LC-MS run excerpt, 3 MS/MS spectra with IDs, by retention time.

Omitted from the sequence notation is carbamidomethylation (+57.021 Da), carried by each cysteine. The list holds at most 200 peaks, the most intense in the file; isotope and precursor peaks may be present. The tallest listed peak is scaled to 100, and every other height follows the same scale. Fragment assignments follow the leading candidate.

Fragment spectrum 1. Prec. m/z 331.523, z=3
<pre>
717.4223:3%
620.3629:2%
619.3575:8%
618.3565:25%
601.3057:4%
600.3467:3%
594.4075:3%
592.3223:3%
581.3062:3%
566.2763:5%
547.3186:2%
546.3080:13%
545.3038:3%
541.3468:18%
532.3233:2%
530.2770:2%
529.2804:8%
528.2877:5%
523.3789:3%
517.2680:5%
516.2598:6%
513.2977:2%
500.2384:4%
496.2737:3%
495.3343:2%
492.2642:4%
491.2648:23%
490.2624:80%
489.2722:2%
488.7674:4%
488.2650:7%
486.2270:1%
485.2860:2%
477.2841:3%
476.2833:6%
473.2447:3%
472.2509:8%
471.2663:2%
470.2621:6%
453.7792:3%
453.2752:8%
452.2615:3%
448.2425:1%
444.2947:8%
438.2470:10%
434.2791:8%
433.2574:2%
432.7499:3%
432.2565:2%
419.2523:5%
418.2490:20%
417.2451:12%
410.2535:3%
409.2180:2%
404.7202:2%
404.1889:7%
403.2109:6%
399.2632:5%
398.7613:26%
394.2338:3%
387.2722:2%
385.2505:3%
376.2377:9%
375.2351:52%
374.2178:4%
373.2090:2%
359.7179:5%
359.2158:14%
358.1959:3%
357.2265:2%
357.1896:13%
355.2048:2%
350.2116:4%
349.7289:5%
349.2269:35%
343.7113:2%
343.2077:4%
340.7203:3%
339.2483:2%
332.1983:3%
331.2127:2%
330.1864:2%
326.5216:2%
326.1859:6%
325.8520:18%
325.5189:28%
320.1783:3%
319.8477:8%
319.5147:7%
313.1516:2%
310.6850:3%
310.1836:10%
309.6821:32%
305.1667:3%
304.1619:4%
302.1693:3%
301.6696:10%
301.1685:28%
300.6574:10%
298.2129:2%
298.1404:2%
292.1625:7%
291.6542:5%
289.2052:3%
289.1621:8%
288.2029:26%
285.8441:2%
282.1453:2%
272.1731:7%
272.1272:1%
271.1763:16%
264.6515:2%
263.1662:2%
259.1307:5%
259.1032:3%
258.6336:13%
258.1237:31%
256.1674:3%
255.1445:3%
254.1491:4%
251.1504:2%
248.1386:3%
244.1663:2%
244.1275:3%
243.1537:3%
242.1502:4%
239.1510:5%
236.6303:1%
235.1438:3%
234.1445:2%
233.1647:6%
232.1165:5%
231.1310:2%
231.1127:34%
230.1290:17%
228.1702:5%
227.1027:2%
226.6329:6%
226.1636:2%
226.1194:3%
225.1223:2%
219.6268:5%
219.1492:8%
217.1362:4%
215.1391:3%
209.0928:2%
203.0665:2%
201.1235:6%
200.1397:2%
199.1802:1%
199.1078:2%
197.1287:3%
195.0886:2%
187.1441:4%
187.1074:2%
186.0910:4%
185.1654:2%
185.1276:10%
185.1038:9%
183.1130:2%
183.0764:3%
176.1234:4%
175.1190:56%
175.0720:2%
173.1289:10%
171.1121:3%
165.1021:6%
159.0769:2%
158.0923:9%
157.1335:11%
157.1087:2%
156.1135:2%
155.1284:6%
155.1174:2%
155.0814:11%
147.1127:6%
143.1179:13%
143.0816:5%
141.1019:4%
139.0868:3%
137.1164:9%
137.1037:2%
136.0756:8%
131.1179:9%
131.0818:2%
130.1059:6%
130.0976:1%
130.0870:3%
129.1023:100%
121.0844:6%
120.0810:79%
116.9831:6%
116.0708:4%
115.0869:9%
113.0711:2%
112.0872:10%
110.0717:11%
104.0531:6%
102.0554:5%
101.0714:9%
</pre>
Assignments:
101.0714,a(1)
112.0872,Imm-R-NH3
120.0810,Imm-F
121.0844,Imm-F iso1
157.1087,y(1)-H2O
158.0923,y(1)-NH3
173.1289,SI-CO internal
175.0720,DS-CO internal
175.1190,y(1)
176.1234,y(1) iso1
183.1130,SI-H2O internal
201.1235,SI internal
203.0665,DS internal
228.1702,VK internal
236.6303,y(4)-H2O(2+)
244.1275,KD internal
248.1386,a(2)
258.1237,b(2)-H2O
271.1763,y(2)-NH3
288.2029,y(2)
289.2052,y(2) iso1
300.6574,b(5)-H2O(2+)
301.1685,y(5)-NH3(2+)
301.6696,y(5)-NH3(2+) iso1
302.1693,y(5)-NH3(2+) iso2
309.6821,y(5)(2+)
310.1836,y(5)(2+) iso1
310.6850,y(5)(2+) iso2
325.5189,precursor-H2O(3+)
325.8520,precursor-H2O(3+) iso1
326.1859,precursor-H2O(3+) iso2
326.5216,precursor-H2O(3+) iso3
350.2116,y(6)-H2O(2+)
357.1896,b(3)-H2O
357.2265,y(3)-H2O
358.1959,b(3)-H2O iso1
359.2158,y(6)(2+)
359.7179,y(6)(2+) iso1
375.2351,y(3)
376.2377,y(3) iso1
432.7499,y(7)(2+)
472.2509,y(4)-H2O
485.2860,b(4)-H2O
490.2624,y(4)
491.2648,y(4) iso1
492.2642,y(4) iso2
600.3467,y(5)-H2O
618.3565,y(5)
619.3575,y(5) iso1
620.3629,y(5) iso2
717.4223,y(6)
Proposed sequence: QFVKDSIR
Assignment confidence: 0.99
Backbone bonds with an ion: 7 of 7; Measured neutral mass: 991.547 Da

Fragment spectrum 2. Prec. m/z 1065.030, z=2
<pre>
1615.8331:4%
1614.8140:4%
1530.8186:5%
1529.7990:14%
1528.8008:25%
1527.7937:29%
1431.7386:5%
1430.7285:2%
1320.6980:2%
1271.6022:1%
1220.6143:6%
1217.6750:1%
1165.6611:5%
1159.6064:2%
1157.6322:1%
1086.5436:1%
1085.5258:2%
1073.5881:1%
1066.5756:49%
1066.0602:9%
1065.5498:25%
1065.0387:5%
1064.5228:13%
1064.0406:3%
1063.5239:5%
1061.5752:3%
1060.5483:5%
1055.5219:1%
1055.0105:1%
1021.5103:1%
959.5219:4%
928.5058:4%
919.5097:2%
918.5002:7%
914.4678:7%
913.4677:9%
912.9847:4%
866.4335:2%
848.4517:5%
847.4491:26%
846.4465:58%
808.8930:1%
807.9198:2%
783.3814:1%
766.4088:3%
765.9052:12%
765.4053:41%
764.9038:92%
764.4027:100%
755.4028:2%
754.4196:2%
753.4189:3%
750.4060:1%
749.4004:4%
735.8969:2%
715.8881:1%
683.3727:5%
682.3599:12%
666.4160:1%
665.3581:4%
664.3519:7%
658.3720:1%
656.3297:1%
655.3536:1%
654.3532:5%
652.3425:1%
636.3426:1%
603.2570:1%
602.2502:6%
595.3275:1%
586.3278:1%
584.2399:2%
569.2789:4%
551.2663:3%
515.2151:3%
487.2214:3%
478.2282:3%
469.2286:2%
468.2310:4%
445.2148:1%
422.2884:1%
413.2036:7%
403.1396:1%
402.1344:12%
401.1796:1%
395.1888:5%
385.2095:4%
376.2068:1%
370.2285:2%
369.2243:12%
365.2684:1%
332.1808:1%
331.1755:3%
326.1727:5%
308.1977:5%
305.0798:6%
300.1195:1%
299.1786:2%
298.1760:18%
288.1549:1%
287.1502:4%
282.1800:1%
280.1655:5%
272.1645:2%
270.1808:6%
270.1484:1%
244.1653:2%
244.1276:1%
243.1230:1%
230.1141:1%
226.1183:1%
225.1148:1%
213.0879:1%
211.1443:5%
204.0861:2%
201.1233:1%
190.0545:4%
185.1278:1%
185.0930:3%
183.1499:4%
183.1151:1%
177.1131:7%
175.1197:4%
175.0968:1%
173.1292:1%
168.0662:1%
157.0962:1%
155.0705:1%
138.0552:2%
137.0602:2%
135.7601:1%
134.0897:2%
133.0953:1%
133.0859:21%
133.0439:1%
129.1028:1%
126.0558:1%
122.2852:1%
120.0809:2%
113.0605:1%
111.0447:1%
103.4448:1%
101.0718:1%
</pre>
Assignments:
133.0439,Imm-C(cam)
157.0962,SP-CO internal
173.1292,LS-CO internal
175.1197,y(1)
183.1499,PL-CO internal
185.0930,SP internal
190.0545,b(1)
201.1233,LS internal
211.1443,PL internal
213.0879,DP internal
280.1655,PLS-H2O internal
298.1760,PLS internal
299.1786,PLS internal iso1
305.0798,b(2)
308.1977,PPL internal
326.1727,DPL internal
369.2243,y(3)
370.2285,y(3) iso1
402.1344,b(3)
403.1396,b(3) iso1
413.2036,DPLS internal
468.2310,PPLC internal
478.2282,PPGPE internal
487.2214,a(4)
515.2151,b(4)
569.2789,PPLCT internal
584.2399,b(5)-H2O
595.3275,y(5)
602.2502,b(5)
603.2570,b(5) iso1
652.3425,y(6)
682.3599,PPLCTL internal
715.8881,y(13)(2+)
749.4004,y(7)
750.4060,y(7) iso1
755.4028,y(14)-H2O(2+)
764.4027,y(14)(2+)
764.9038,y(14)(2+) iso1
765.4053,y(14)(2+) iso2
765.9052,y(14)(2+) iso3
807.9198,y(15)(2+)
846.4465,y(8)
847.4491,y(8) iso1
848.4517,y(8) iso2
912.9847,y(17)(2+)
959.5219,y(9)
1220.6143,y(11)
1430.7285,y(13)
1527.7937,y(14)
1528.8008,y(14) iso1
1529.7990,y(14) iso2
1614.8140,y(15)
Proposed sequence: [+42.0106]-M[+15.9949]DPLSPPLCTLPPGPEPPR
Assignment confidence: 0.99
Backbone bonds with an ion: 14 of 18; Measured neutral mass: 2128.045 Da

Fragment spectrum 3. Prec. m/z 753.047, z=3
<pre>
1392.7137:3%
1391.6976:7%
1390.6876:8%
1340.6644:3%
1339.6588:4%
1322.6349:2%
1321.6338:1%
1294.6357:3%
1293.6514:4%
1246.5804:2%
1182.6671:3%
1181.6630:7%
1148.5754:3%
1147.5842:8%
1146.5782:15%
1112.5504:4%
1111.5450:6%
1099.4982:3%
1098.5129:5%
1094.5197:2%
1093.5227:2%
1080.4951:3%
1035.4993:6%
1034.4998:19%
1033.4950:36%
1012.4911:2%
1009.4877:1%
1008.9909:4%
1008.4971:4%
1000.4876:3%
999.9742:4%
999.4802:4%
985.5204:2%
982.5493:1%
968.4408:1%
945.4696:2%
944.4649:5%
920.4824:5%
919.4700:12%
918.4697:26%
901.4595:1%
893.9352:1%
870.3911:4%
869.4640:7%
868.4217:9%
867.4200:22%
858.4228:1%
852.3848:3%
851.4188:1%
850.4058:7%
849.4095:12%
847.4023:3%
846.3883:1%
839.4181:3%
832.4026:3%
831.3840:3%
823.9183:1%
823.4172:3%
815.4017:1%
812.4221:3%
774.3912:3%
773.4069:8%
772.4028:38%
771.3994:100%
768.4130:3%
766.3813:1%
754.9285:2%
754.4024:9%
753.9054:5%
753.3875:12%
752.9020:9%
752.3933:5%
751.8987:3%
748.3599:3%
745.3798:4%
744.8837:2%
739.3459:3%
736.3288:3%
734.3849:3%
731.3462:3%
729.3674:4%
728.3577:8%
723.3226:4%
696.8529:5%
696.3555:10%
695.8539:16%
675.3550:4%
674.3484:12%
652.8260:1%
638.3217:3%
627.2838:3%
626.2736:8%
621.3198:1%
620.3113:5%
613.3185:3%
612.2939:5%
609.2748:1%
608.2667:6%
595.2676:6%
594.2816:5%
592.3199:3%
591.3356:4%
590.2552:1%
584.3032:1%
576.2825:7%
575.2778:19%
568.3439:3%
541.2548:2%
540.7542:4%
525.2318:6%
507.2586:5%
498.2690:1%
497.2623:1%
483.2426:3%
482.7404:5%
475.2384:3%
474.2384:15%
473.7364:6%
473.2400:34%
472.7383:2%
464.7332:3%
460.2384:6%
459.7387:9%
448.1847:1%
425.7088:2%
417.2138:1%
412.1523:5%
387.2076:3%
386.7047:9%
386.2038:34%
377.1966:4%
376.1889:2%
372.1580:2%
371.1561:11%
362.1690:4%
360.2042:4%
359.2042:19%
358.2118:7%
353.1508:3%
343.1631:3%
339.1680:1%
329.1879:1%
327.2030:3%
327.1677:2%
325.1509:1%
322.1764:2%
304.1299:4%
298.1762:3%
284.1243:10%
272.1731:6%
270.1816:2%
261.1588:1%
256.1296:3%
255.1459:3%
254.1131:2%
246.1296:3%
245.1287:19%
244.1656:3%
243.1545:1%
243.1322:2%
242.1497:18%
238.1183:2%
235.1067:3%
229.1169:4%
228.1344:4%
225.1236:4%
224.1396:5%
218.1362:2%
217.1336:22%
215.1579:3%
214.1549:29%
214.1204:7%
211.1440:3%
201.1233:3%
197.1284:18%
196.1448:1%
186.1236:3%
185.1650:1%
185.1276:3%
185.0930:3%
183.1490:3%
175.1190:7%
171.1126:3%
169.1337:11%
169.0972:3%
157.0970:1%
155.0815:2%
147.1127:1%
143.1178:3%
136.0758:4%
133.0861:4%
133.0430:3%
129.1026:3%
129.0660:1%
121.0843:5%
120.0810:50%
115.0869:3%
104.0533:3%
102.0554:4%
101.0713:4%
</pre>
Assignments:
101.0713,a(1)
120.0810,Imm-F
121.0843,Imm-F iso1
155.0815,PG internal
157.0970,SP-CO internal
169.0972,PA internal
169.1337,PV-CO internal
175.1190,y(1)
183.1490,LP-CO internal
185.0930,SP internal
197.1284,PV internal
201.1233,VT internal
211.1440,LP internal
214.1549,a(2)
215.1579,a(2) iso1
217.1336,PF-CO internal
218.1362,PF-CO internal iso1
224.1396,b(2)-H2O
225.1236,b(2)-NH3
229.1169,LD internal
238.1183,PGT-H2O internal
242.1497,b(2)
243.1545,b(2) iso1
245.1287,PF internal
246.1296,PF internal iso1
255.1459,y(2)-NH3
256.1296,PGT internal
261.1588,FL internal
272.1731,y(2)
284.1243,PAD internal
298.1762,PVT internal
322.1764,b(3)-NH3
343.1631,SPGT internal
358.2118,PFL internal
359.2042,y(3)
360.2042,y(3) iso1
371.1561,PADS internal
372.1580,PADS internal iso1
376.1889,FLD internal
377.1966,y(7)-H2O(2+)
386.2038,y(7)(2+)
386.7047,y(7)(2+) iso1
387.2076,y(7)(2+) iso2
459.7387,y(8)(2+)
460.2384,y(8)(2+) iso1
473.2400,PFLD internal
507.2586,b(5)-H2O
525.2318,PADSPG internal
575.2778,y(5)
576.2825,y(5) iso1
584.3032,a(6)
594.2816,b(6)-H2O
595.2676,b(6)-NH3
612.2939,b(6)
620.3113,PFLDF internal
621.3198,PFLDF internal iso1
638.3217,y(11)-H2O(2+)
674.3484,y(6)
675.3550,y(6) iso1
695.8539,y(12)(2+)
696.3555,y(12)(2+) iso1
696.8529,y(12)(2+) iso2
748.3599,b(8)-H2O
766.3813,b(8)
771.3994,y(7)
772.4028,y(7) iso1
773.4069,y(7) iso2
823.4172,y(15)(2+)
823.9183,y(15)(2+) iso1
849.4095,b(9)-H2O
850.4058,b(9)-H2O iso1
858.4228,y(16)-NH3(2+)
867.4200,b(9)
868.4217,b(9) iso1
918.4697,y(8)
919.4700,y(8) iso1
999.4802,y(19)-H2O(2+)
999.9742,y(19)-H2O(2+) iso1
1008.4971,y(19)(2+)
1008.9909,y(19)(2+) iso1
1009.4877,y(19)(2+) iso2
1033.4950,y(9)
1034.4998,y(9) iso1
1035.4993,y(9) iso2
1093.5227,b(11)-H2O
1094.5197,b(11)-H2O iso1
1111.5450,b(11)
1112.5504,b(11) iso1
1146.5782,y(10)
1147.5842,y(10) iso1
1293.6514,y(11)
1321.6338,b(13)-H2O
1322.6349,b(13)-NH3
1339.6588,b(13)
1340.6644,b(13) iso1
1390.6876,y(12)
1391.6976,y(12) iso1
Proposed sequence: QLPADSPGTPFLDFPVTDSPR
Assignment confidence: 0.99
Backbone bonds with an ion: 14 of 20; Measured neutral mass: 2256.119 Da

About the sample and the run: The sample under study is from Homo sapiens. The peptides come from proteins digested with trypsin. Dissociation method: HCD.